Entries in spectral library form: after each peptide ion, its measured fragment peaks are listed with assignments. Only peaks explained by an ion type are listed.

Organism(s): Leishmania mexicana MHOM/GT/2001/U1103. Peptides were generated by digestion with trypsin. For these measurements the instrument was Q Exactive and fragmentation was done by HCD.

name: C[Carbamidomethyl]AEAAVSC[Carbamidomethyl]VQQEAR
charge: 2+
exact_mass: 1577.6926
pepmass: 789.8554
peak_list:
  - mz: 201.087
    y: 11
    annotation: "AE internal"
  - mz: 204.080
    y: 46
    annotation: "a2"
  - mz: 214.064
    y: 2
    annotation: "b2-H2O"
  - mz: 229.131
    y: 2
    annotation: "y2-NH3"
  - mz: 232.075
    y: 41
    annotation: "b2"
  - mz: 232.111
    y: 2
    annotation: "C[Carbamidomethyl]V-CO internal"
  - mz: 246.156
    y: 17
    annotation: "y2"
  - mz: 248.069
    y: 3
    annotation: "SC[Carbamidomethyl] internal"
  - mz: 260.106
    y: 2
    annotation: "C[Carbamidomethyl]V internal"
  - mz: 272.124
    y: 13
    annotation: "AEA internal"
  - mz: 343.109
    y: 4
    annotation: "b3-H2O"
  - mz: 343.161
    y: 6
    annotation: "AEAA internal"
  - mz: 347.139
    y: 4
    annotation: "VSC[Carbamidomethyl] internal"
  - mz: 361.117
    y: 57
    annotation: "b3"
  - mz: 375.200
    y: 6
    annotation: "y3"
  - mz: 414.145
    y: 8
    annotation: "b4-H2O"
  - mz: 432.155
    y: 15
    annotation: "b4"
  - mz: 475.197
    y: 7
    annotation: "a5"
  - mz: 485.179
    y: 4
    annotation: "b5-H2O"
  - mz: 486.227
    y: 2
    annotation: "y4-NH3"
  - mz: 503.191
    y: 8
    annotation: "b5"
  - mz: 503.253
    y: 8
    annotation: "y4"
  - mz: 613.310
    y: 2
    annotation: "y5-H2O"
  - mz: 614.293
    y: 2
    annotation: "y5-NH3"
  - mz: 631.314
    y: 14
    annotation: "y5"
  - mz: 730.381
    y: 12
    annotation: "y6"
  - mz: 890.413
    y: 22
    annotation: "y7"
  - mz: 960.427
    y: 5
    annotation: "y8-NH3"
  - mz: 977.445
    y: 100
    annotation: "y8"
  - mz: 1058.505
    y: 2
    annotation: "y9-H2O"
  - mz: 1059.490
    y: 4
    annotation: "y9-NH3"
  - mz: 1076.514
    y: 62
    annotation: "y9"
  - mz: 1129.546
    y: 2
    annotation: "y10-H2O"
  - mz: 1147.551
    y: 52
    annotation: "y10"
  - mz: 1218.589
    y: 37
    annotation: "y11"
  - mz: 1329.629
    y: 4
    annotation: "y12-H2O"
  - mz: 1347.632
    y: 26
    annotation: "y12"
Certainty: high, 99%

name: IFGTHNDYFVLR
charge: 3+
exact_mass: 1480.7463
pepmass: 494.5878
peak_list:
  - mz: 185.165
    y: 4
    annotation: "VL-CO internal"
  - mz: 205.096
    y: 7
    annotation: "FG internal"
  - mz: 211.119
    y: 5
    annotation: "TH-CO internal"
  - mz: 213.159
    y: 3
    annotation: "VL internal"
  - mz: 219.149
    y: 5
    annotation: "FV-CO internal"
  - mz: 221.103
    y: 6
    annotation: "TH-H2O internal"
  - mz: 224.114
    y: 4
    annotation: "HN-CO internal"
  - mz: 230.077
    y: 7
    annotation: "ND internal"
  - mz: 233.165
    y: 26
    annotation: "a2"
  - mz: 239.113
    y: 13
    annotation: "TH internal"
  - mz: 247.144
    y: 4
    annotation: "FV internal"
  - mz: 251.100
    y: 3
    annotation: "DY-CO internal"
  - mz: 252.108
    y: 20
    annotation: "HN internal"
  - mz: 261.160
    y: 3
    annotation: "b2"
  - mz: 271.176
    y: 19
    annotation: "y2-NH3"
  - mz: 278.124
    y: 6
    annotation: "GTH-H2O internal"
  - mz: 279.097
    y: 5
    annotation: "DY internal"
  - mz: 283.144
    y: 5
    annotation: "YF-CO internal"
  - mz: 288.203
    y: 16
    annotation: "y2"
  - mz: 296.134
    y: 8
    annotation: "GTH internal"
  - mz: 311.138
    y: 8
    annotation: "YF internal"
  - mz: 353.156
    y: 2
    annotation: "THN internal"
  - mz: 367.136
    y: 11
    annotation: "HND internal"
  - mz: 370.245
    y: 6
    annotation: "y3-NH3"
  - mz: 387.271
    y: 19
    annotation: "y3"
  - mz: 393.140
    y: 20
    annotation: "NDY internal"
  - mz: 410.210
    y: 3
    annotation: "YFV internal"
  - mz: 426.162
    y: 7
    annotation: "DYF internal"
  - mz: 443.203
    y: 4
    annotation: "FGTH internal"
  - mz: 468.185
    y: 2
    annotation: "THND internal"
  - mz: 517.315
    y: 4
    annotation: "y4-NH3"
  - mz: 523.758
    y: 5
    annotation: "y8-NH3²⁺"
  - mz: 530.197
    y: 3
    annotation: "HNDY internal"
  - mz: 532.269
    y: 12
    annotation: "y8²⁺"
  - mz: 534.339
    y: 30
    annotation: "y4"
  - mz: 540.211
    y: 9
    annotation: "NDYF internal"
  - mz: 611.301
    y: 3
    annotation: "y10²⁺"
  - mz: 680.382
    y: 2
    annotation: "y5-NH3"
  - mz: 697.403
    y: 72
    annotation: "y5"
  - mz: 795.406
    y: 3
    annotation: "y6-NH3"
  - mz: 812.429
    y: 44
    annotation: "y6"
  - mz: 908.461
    y: 2
    annotation: "y7-H2O"
  - mz: 909.447
    y: 16
    annotation: "y7-NH3"
  - mz: 926.472
    y: 100
    annotation: "y7"
  - mz: 1046.504
    y: 3
    annotation: "y8-NH3"
  - mz: 1063.532
    y: 14
    annotation: "y8"
Certainty: high, 99%

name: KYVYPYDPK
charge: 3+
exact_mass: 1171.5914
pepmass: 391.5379
peak_list:
  - mz: 226.155
    y: 18
    annotation: "y2-H2O"
  - mz: 227.138
    y: 1
    annotation: "y2-NH3"
  - mz: 244.165
    y: 100
    annotation: "y2"
  - mz: 264.170
    y: 4
    annotation: "a2"
  - mz: 274.155
    y: 8
    annotation: "b2-H2O"
  - mz: 275.139
    y: 5
    annotation: "b2-NH3"
  - mz: 292.166
    y: 7
    annotation: "b2"
  - mz: 359.195
    y: 2
    annotation: "y3"
  - mz: 363.238
    y: 7
    annotation: "a3"
  - mz: 373.224
    y: 23
    annotation: "b3-H2O"
  - mz: 376.150
    y: 27
    annotation: "PYD internal"
  - mz: 522.257
    y: 2
    annotation: "y4"
  - mz: 526.303
    y: 6
    annotation: "a4"
  - mz: 536.290
    y: 2
    annotation: "b4-H2O"
  - mz: 539.216
    y: 2
    annotation: "YPYD internal"
  - mz: 554.299
    y: 16
    annotation: "b4"
  - mz: 619.308
    y: 9
    annotation: "y5"
Certainty: high, 99%

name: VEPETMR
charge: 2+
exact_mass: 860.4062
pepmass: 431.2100
peak_list:
  - mz: 199.107
    y: 13
    annotation: "EP-CO internal"
  - mz: 201.123
    y: 43
    annotation: "a2"
  - mz: 205.100
    y: 3
    annotation: "TM-CO internal"
  - mz: 209.092
    y: 3
    annotation: "EP-H2O internal"
  - mz: 213.086
    y: 2
    annotation: "ET-H2O internal"
  - mz: 227.102
    y: 11
    annotation: "EP internal"
  - mz: 229.118
    y: 11
    annotation: "b2"
  - mz: 231.098
    y: 2
    annotation: "ET internal"
  - mz: 233.095
    y: 4
    annotation: "TM internal"
  - mz: 289.132
    y: 5
    annotation: "y2-NH3"
  - mz: 306.159
    y: 6
    annotation: "y2"
  - mz: 317.155
    y: 10
    annotation: "y5²⁺"
  - mz: 328.151
    y: 10
    annotation: "PET internal"
  - mz: 390.182
    y: 4
    annotation: "y3-NH3"
  - mz: 407.207
    y: 43
    annotation: "y3"
  - mz: 518.239
    y: 8
    annotation: "y4-H2O"
  - mz: 536.249
    y: 46
    annotation: "y4"
  - mz: 615.291
    y: 3
    annotation: "y5-H2O"
  - mz: 616.276
    y: 8
    annotation: "y5-NH3"
  - mz: 633.302
    y: 100
    annotation: "y5"
  - mz: 744.334
    y: 3
    annotation: "y6-H2O"
  - mz: 762.349
    y: 3
    annotation: "y6"
Certainty: high, 99%